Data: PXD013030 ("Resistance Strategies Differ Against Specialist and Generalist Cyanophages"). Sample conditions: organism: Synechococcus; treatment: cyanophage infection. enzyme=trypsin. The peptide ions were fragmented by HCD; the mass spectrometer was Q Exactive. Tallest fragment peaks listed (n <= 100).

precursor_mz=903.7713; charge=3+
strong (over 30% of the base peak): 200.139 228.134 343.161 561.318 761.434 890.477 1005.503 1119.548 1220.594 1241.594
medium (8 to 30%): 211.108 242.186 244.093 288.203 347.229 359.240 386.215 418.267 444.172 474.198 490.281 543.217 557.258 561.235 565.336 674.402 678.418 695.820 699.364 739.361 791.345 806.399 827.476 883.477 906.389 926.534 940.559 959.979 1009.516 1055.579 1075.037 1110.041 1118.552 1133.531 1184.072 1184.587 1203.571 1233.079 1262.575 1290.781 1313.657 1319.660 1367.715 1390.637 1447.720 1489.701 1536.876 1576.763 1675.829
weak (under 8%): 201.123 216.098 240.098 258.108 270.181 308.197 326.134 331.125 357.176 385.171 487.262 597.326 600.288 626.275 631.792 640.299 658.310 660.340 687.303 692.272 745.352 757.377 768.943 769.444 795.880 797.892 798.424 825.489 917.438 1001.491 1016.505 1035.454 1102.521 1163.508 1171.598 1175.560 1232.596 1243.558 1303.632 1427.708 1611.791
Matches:
- NLDMSMVDKVEQVTNDESIAMALR [0.99]
Calculated monoisotopic mass: 2708.2819 Da; Precursor mass error: +3.7 ppm; Share of listed intensity explained: 69%; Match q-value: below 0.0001; Neutral mass: 2708.292 Da; Stretches of unproven order: N1-L2, D8-K9, L23-R24
Fragment assignments: y2 = 288.203; y3 = 359.240; y4 = 490.281; y5 = 561.318; y6 = 674.402; y7 = 761.434; y8 = 890.477; y9 = 1005.503; y10 = 1119.548; y11 = 1220.594; y12 = 1319.660; y12²⁺ = 660.340; y13 = 1447.720; y14 = 1576.763; y15 = 1675.829; y17²⁺ = 959.979; y18²⁺ = 1009.516; y19²⁺ = 1075.037; y20²⁺ = 1118.552; y21²⁺ = 1184.072; y22²⁺ = 1241.594; b2 = 228.134; b3 = 343.161; b4 = 474.198; b5 = 561.235; b6 = 692.272; b7 = 791.345; b10 = 1133.531; b11 = 1262.575; b11²⁺ = 631.792; b12 = 1390.637; b12²⁺ = 695.820; b13 = 1489.701; b13²⁺ = 745.352; b14²⁺ = 795.880; y10-NH3 = 1102.521; y11-NH3 = 1203.571; y20-NH3²⁺ = 1110.041; y21-NH3²⁺ = 1175.560; y22-NH3²⁺ = 1233.079; b2-NH3 = 211.108; b3-NH3 = 326.134; b12-NH3²⁺ = 687.303; a2 = 200.139; internal VT = 201.123; internal TN = 216.098; internal EQ-H2O = 240.098; internal EQ = 258.108; internal TND = 331.125; internal VEQ = 357.176